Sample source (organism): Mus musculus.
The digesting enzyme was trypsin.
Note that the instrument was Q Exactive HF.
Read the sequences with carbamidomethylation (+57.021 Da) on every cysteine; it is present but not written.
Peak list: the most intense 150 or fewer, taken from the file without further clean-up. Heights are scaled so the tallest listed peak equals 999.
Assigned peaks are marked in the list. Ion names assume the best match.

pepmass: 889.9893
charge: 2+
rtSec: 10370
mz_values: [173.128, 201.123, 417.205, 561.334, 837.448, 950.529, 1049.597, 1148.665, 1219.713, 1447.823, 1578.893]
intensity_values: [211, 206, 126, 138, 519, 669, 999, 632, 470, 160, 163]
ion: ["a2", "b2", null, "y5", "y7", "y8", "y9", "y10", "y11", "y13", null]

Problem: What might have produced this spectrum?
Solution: TVMDLAVVLFETATLR (99%)

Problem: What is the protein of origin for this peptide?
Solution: Endoplasmin (Hsp90b1, P08113), residues 709 to 724.

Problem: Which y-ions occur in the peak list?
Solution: y5, y7, y8, y9, y10, y11 and y13.